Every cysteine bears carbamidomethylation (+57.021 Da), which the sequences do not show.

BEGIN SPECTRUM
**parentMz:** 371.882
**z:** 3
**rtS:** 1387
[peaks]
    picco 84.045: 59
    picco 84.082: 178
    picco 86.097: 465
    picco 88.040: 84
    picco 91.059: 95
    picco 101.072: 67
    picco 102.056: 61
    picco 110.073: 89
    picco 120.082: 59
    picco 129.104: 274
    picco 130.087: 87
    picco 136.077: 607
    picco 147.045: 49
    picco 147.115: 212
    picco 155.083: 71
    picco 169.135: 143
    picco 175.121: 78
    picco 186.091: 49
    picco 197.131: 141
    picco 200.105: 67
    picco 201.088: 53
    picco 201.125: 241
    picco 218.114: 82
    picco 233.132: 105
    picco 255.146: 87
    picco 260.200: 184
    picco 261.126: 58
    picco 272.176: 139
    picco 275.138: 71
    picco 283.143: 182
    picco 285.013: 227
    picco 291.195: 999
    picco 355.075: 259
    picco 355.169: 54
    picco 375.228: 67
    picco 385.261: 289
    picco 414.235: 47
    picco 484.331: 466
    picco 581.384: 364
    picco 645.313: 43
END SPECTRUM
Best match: DLKGPEVDIK
Estimated probability: 35%
Other contenders: DLKGPEVDLK - 35%; something unlisted - 30%
These differ only by I and L, which have the same mass.
Assigned peaks (first sequence):
imm E-H2O: 84.045
imm K-NH3: 84.082
imm L/I: 86.097
a1: 88.040
imm E: 102.056
y1-H2O: 129.104
y1-NH3: 130.087
y1: 147.115
a2: 201.125
y2: 260.200
y3: 375.228
b4: 414.235

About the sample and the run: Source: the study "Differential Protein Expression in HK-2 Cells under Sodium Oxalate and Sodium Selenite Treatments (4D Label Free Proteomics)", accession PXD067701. The sample is from Homo sapiens. Sample details: strain: HK-2; material: cells; treatment: sodium oxalate. The proteins underwent trypsin digestion. Run on Q Exactive, fragmented with HCD.